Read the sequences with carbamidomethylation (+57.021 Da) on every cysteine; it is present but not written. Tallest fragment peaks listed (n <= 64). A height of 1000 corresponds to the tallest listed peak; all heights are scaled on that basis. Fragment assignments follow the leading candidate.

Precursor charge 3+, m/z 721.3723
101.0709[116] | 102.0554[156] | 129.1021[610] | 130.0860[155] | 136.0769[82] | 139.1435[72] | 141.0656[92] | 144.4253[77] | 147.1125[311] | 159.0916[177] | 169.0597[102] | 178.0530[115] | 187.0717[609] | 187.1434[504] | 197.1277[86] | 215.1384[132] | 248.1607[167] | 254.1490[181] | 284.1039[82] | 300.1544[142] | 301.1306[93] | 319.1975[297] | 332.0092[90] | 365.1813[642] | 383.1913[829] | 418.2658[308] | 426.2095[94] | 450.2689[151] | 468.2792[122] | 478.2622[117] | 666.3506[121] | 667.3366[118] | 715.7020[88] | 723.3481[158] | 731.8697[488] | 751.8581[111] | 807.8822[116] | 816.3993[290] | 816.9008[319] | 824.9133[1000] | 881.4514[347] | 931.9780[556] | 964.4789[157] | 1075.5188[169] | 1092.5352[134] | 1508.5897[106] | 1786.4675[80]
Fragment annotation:
m/z 101.07: immonium Q
m/z 102.06: a1
m/z 129.10: y1-H2O
m/z 130.09: y1-NH3
m/z 147.11: y1
m/z 159.09: immonium W
m/z 169.06: b2-H2O
m/z 187.07: b2
m/z 187.14: LT-CO internal
m/z 197.13: LT-H2O internal
m/z 215.14: LT internal
m/z 248.16: y2
m/z 300.15: b3
m/z 301.13: WN internal
m/z 319.20: y3
m/z 383.19: b4-H2O
m/z 418.27: y4
m/z 666.35: y12-NH3++
m/z 715.70: precursor-NH3+++
m/z 723.35: y13-NH3++
m/z 731.87: y13++
m/z 816.40: y14-NH3++
m/z 816.90: y14-NH3++ 13C
m/z 824.91: y14++
m/z 881.45: y15++
m/z 931.98: y16++
m/z 964.48: y9
m/z 1075.52: y10-NH3
m/z 1092.54: y10
Sequence: EGLTIWNQKQGNSCKVATK
Match confidence: 0.99
Mods: only the fixed ones
Calculated mass: 2161.0950 Da
Share of listed intensity explained: 78%
Bond coverage: 11 of 18
Source protein: A-kinase anchor protein 4 (AKAP4, Q5JQC9)
Position in protein: 503-521
Residues the ladder does not order: E1-G2, N7-K9, G11-K15

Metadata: Species sampled: Homo sapiens. Conditions of this sample: material: ejaculated spermatozoa. Digestion of the proteins employed trypsin. Fragmentation type: HCD.